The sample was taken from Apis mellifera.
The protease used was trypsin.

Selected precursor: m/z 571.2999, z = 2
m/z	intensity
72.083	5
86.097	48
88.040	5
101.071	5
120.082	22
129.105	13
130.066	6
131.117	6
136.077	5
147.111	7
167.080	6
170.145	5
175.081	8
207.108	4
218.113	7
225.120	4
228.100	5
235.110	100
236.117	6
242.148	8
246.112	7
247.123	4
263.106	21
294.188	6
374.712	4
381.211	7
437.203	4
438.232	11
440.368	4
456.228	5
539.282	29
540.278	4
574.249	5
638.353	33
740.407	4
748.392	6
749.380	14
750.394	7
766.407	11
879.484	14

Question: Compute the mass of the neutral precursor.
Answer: 1140.585 Da, from (m/z − 1.00728) × 2.

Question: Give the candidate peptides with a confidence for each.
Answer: DFLQVTGSFK
Estimated probability: 0.99

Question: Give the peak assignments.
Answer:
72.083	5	imm(V)
86.097	48	imm(L/I)
88.040	5	a1
101.071	5	imm(Q)
120.082	22	imm(F)
129.105	13	y1-H2O
130.066	6	?
131.117	6	?
136.077	5	?
147.111	7	y1
167.080	6	?
170.145	5	?
175.081	8	?
207.108	4	?
218.113	7	?
225.120	4	?
228.100	5	internal TGS-H2O
235.110	100	a2
236.117	6	a2 M+1
242.148	8	internal LQ
246.112	7	internal TGS
247.123	4	?
263.106	21	b2
294.188	6	y2
374.712	4	y7-H2O^2
381.211	7	y3
437.203	4	?
438.232	11	y4
440.368	4	?
456.228	5	?
539.282	29	y5
540.278	4	y5 M+1
574.249	5	?
638.353	33	y6
740.407	4	?
748.392	6	y7-H2O
749.380	14	y7-NH3
750.394	7	y7-NH3 M+1
766.407	11	y7
879.484	14	y8

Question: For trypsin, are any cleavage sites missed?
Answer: Count: 0.

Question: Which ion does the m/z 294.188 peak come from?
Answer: m/z 294.188 is y2: the last 2 residues (FK), charge 1+.

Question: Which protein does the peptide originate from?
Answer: Serine racemase (409058, A0A7M7R311), residues 105 to 114; it is shared, with other genes numbering 1.

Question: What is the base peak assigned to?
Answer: The peak at m/z 235.110 belongs to a2, i.e. the first 2 residues (DF), charge 1+, minus CO.